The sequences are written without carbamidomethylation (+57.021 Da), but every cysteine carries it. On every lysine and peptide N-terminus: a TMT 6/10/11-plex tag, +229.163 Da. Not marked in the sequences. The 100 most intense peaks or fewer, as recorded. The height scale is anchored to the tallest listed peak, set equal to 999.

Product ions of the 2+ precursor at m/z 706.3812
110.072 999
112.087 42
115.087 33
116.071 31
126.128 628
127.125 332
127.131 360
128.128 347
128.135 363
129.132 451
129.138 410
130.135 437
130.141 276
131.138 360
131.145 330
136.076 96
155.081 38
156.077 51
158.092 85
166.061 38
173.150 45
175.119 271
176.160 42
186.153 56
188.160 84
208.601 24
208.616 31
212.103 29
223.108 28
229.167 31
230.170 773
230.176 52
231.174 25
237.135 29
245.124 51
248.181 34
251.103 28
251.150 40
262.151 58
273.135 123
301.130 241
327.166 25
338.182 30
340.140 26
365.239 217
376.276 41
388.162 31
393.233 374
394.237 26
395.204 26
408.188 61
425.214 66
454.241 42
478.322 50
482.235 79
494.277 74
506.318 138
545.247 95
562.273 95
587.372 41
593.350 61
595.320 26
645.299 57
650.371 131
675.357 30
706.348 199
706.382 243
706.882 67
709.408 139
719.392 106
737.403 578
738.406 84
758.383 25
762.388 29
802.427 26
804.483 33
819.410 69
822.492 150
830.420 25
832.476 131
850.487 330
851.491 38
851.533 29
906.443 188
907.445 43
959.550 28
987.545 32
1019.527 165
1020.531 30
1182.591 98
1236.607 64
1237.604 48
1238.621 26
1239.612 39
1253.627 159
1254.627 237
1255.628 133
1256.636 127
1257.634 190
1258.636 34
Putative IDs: {"YISGSIHYSR": "99%"}
PTMs: only the fixed ones
Formula: C61[13C]4H99N16[15N]O18
Calculated mass: 1410.7459 Da
Species: Homo sapiens
Order taken from the database: none
Fragment assignments: y1 +R 175.119, y2 +S 262.151, y3 +Y 425.214, y4 +H 562.273, y5 +I 675.357, y5++ 338.182, y6 +S 762.388, y7 +G 819.410, y8 +S 906.443, y9 +I 1019.527, b1 +Y 393.233, b2 +I 506.318, b3 +S 593.350, b4 +G 650.371, b5 +S 737.403, b6 +I 850.487, b7 +H 987.545, b7++ 494.277, y1-NH3 158.092, y2-NH3 245.124, y3-NH3 408.188, y4-NH3 545.247, b5-H2O 719.392, b6-H2O 832.476, a1 365.239, a2 478.322, a5 709.408, a6 822.492, a7 959.550, precursor++ 706.382, int. YS-CO 223.108, int. YS 251.103, int. IH 251.150, int. HY-CO 273.135, int. HY 301.130, int. HYS 388.162, int. GSIH 395.204, immonium H 110.072, immonium R-NH3 112.087, immonium Y 136.076, whole tag 230.170, tag reporter 126.128, tag reporter 127.125, tag reporter 127.131, tag reporter 128.128, tag reporter 128.135, tag reporter 129.132, tag reporter 129.138, tag reporter 130.135, tag reporter 130.141, tag reporter 131.138, tag reporter 131.145, whole tag 13C 231.174, b1 13C 394.237, precursor++ 13C 706.882, b5 13C 738.406, b6 13C 851.491, y8 13C 907.445, y9 13C 1020.531

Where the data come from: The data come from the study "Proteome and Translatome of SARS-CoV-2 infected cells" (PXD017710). Species: Homo sapiens. Sample conditions: run type: fraction series; material: cells; fraction: 8. Peptides were produced with trypsin as the protease. Fragmentation: HCD; instrument: Q Exactive HF.